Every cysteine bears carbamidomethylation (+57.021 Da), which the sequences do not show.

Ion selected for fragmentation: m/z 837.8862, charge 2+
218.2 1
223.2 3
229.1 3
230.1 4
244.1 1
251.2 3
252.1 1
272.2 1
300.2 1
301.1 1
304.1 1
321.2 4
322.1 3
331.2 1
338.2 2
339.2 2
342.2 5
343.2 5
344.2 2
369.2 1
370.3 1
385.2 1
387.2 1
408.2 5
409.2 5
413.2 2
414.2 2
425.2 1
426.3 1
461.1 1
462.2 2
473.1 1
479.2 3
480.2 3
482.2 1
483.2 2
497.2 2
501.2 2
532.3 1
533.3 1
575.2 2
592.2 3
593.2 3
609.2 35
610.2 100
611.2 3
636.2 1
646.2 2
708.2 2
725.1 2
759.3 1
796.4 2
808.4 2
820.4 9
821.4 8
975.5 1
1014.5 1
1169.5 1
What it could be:
#1 DNNYLDDEHEVIAK (0.90)
Chemical formula: C71H107N19O28
Calculated mass: 1673.7533 Da
Precursor error: +2.7 ppm
Share of listed intensity explained: 4%
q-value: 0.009
Protein match: Spore coat protein E (cotE, P14016)
Species: Bacillus subtilis
Peak labels:
- b2, 230.1
- a5, 592.2
- a4, 479.2

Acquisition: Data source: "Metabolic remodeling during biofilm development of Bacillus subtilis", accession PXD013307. Sample organism: Bacillus subtilis subsp. subtilis NCIB 3610 = ATCC 6051 = DSM 10. Enzyme used for proteolysis: trypsin. How were the ions fragmented? By HCD. Low-resolution MS/MS; allow 0.5 m/z on fragment masses.